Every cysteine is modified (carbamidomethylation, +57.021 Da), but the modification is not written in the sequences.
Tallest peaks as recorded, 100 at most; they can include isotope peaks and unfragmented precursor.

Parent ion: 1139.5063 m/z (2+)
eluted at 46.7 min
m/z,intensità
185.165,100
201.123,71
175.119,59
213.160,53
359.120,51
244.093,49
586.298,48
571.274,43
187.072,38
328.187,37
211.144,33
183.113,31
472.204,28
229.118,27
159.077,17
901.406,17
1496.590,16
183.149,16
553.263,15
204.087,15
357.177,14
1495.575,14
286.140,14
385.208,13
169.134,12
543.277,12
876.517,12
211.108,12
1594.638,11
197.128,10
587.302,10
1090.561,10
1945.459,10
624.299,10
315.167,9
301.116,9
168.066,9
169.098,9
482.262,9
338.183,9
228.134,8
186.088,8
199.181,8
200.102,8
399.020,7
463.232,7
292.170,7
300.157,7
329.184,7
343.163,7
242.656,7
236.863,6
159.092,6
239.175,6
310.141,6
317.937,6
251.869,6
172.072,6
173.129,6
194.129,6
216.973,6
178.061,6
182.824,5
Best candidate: VIDAGDLVFDCGDAEDFTYR (90%)
PTMs: only the fixed ones; Molecular formula: C99H144N24O36S; Calculated monoisotopic mass: 2276.9896 Da; Precursor mass error: +3.7 ppm; Matched intensity: 52%; Cleavages seen: 9 of 19; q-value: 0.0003; Protein match: Agmatinase (speB, A0A191W8A9); Location: 85-104; Neutral mass: 2276.998 Da; Order not fixed by the main ion series: V1-I2, A4-D6, F9-D13, A14-D16, F17-T18
Peak annotations: y1 at 175.119, a2 at 185.165, b2 at 213.160, int(DAG) at 244.093, int(GDL) at 286.140, int(IDA) at 300.157, b3 at 328.187, y2 at 338.183, int(IDAG) at 357.177, int(DAGD) at 359.120, int(GDLV) at 385.208, a6 at 543.277, b6-H2O at 553.263, b6 at 571.274, y4 at 586.298, y4+i at 587.302, y7 at 901.406, y12 at 1495.575, y12+i at 1496.590, y13 at 1594.638

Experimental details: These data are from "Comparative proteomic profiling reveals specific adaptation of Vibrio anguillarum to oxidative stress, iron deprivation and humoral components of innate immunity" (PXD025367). The biological source of the sample is Vibrio anguillarum. Digestion protease: trypsin. The instrument in this experiment was Q Exactive; ions were fragmented by HCD.